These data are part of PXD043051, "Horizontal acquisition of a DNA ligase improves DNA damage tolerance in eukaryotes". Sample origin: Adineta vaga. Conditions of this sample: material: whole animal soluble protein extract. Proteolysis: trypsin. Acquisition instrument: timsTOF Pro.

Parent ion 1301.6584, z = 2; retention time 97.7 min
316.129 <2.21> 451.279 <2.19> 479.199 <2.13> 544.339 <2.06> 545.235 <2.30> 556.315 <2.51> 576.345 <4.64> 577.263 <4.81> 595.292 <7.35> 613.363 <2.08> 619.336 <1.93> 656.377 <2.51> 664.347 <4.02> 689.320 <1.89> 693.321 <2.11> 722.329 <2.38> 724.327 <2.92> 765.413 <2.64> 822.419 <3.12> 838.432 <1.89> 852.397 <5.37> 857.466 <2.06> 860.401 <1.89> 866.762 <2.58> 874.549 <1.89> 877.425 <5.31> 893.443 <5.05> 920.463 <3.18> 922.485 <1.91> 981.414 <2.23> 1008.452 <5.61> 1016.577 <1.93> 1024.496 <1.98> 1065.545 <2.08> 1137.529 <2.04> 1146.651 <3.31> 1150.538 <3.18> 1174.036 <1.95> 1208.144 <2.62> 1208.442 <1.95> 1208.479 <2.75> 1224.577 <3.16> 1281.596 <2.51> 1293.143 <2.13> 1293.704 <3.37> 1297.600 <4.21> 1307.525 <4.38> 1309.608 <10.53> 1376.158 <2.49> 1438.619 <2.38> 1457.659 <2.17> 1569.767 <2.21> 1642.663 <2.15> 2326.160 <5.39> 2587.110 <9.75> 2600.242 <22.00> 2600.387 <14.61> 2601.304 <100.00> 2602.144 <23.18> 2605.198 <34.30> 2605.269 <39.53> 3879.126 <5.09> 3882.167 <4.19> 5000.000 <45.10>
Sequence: LYSIVDQTLLFSQIEQEDFWK (90%)
Monoisotopic mass: 2601.3003 Da; Share of listed intensity explained: 11%; Backbone bonds with an ion: 10 of 20
Ions assigned: 576.345 = b5 | 595.292 = y4 | 724.327 = y5 | 852.397 = y6 | 920.463 = b8 | 981.414 = y7 | 1146.651 = b10 | 1293.143 = p-NH3^2 | 1293.704 = b11 | 1309.608 = y10 | 1569.767 = y12 | 2326.160 = y19